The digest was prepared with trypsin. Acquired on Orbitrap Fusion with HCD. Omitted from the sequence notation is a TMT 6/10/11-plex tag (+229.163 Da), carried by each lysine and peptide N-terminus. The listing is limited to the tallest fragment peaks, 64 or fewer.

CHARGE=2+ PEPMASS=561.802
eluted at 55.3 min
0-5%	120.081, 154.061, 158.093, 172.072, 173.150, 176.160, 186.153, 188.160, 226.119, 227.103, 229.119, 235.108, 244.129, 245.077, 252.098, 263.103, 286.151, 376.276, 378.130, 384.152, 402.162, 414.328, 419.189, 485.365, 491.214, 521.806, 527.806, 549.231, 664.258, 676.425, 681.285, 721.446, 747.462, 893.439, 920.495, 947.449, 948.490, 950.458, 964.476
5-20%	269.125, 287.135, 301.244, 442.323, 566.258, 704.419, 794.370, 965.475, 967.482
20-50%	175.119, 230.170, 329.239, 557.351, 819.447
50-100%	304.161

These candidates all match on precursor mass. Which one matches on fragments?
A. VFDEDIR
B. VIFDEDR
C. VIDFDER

Candidate C: VIDFDER. b and y ions that find a matching peak: 4 for A, 8 for B and 12 for C.

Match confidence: 99%
What each peak is: 175.119 (y1); 304.161 (y2); 419.189 (y3); 566.258 (y4); 681.285 (y5); 794.370 (y6); 329.239 (b1); 442.323 (b2); 557.351 (b3); 704.419 (b4); 819.447 (b5); 948.490 (b6); 158.093 (y1-NH3); 286.151 (y2-H2O); 287.135 (y2-NH3); 402.162 (y3-NH3); 549.231 (y4-NH3); 664.258 (y5-NH3); 301.244 (a1); 414.328 (a2); 676.425 (a4); 920.495 (a6); 229.119 (internal ID); 235.108 (internal DF-CO); 245.077 (internal DE); 263.103 (internal DF); 378.130 (internal DFD); 491.214 (internal IDFD); 120.081 (Imm-F); 230.170 (whole tag)